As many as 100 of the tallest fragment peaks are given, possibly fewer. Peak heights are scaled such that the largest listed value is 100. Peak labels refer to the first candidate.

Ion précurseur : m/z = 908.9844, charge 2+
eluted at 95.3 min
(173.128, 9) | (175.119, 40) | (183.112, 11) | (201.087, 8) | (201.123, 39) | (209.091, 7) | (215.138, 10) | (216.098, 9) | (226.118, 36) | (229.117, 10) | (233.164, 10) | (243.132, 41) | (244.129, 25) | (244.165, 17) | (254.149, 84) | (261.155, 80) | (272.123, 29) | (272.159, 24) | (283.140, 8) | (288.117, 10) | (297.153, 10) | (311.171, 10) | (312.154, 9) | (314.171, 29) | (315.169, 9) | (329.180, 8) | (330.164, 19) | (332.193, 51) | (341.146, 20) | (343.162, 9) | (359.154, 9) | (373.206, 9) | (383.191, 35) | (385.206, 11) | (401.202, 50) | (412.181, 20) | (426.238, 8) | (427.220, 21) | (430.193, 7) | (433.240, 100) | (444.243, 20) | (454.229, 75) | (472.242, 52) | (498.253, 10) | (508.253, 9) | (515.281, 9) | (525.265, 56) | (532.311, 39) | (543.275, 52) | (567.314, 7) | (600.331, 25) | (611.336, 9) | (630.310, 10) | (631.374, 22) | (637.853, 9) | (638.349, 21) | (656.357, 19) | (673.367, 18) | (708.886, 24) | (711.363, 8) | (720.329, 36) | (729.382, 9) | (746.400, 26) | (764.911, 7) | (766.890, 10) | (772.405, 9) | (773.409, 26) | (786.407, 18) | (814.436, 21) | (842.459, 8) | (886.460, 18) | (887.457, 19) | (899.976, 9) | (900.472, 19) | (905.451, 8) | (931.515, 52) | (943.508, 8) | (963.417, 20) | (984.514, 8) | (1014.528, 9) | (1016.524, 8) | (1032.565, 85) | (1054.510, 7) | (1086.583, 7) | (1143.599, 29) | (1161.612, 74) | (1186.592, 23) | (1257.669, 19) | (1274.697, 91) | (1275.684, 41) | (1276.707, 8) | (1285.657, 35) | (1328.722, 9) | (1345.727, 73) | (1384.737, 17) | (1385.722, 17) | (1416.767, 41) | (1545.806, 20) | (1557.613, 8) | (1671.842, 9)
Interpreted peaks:
y2 +NK	261.155
y3 +A	332.193
y4 +T	433.240
y5 +V	532.311
y6 +V	631.374
y7 +D	746.400
y9 +GK	931.515
y10 +T	1032.565
y11 +E	1161.612
y12 +L	1274.697
y12++	637.853
y13 +A	1345.727
y13++	673.367
y14 +A	1416.767
y14++	708.886
y15 +E	1545.806
y15++	773.409
b3 +ASI	272.159
b4 +E	401.202
b5 +A	472.242
b6 +A	543.275
b7 +L	656.357
b9 +ET	886.460
b12 +GKD	1186.592
b13 +V	1285.657
b14 +V	1384.737
y2-NH3	244.129
y3-NH3	315.169
y5-NH3	515.281
y7-NH3	729.382
y11-H2O	1143.599
y12-NH3	1257.669
y13-NH3	1328.722
b3-H2O	254.149
b4-H2O	383.191
b5-H2O	454.229
b6-H2O	525.265
b7-H2O	638.349
a3	244.165
a4	373.206
a5	444.243
precursor-H2O++	899.976
precursor-NH3++	900.472
SI-CO internal	173.128
SI-H2O internal	183.112
EA internal	201.087
SI internal	201.123
IE-CO internal	215.138
IE internal	243.132
EAA internal	272.123
ETG internal	288.117
SIE-H2O internal	312.154
IEA internal	314.171
SIE internal	330.164
IEAA internal	385.206
b9 isotope	887.457
Candidate sequences: {"ASIEAALETGKDVVTANK": "firm"}
Mods: none; Calculated monoisotopic mass: 1815.9578 Da; Backbone bonds with an ion: 13 of 17; Source protein: Homoserine dehydrogenase (hom, Q5LSN3); Protein positions: 90-107; Species: Ruegeria pomeroyi; Residues whose order the peaks leave open: A1-I3, G10-K11, N17-K18
Likely interfering peptide: QSIYSFQGADPDAFDR [z=2] - y1 175.119, b2 216.098, b3 329.180, y4 508.253, y6 720.329, y9 963.417

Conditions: The study's record names Alteromonas macleodii and Ruegeria pomeroyi DSS-3. Sample details: strain: DSS-3; material: cells; medium: acetate. Enzyme: trypsin. Run on Orbitrap Fusion.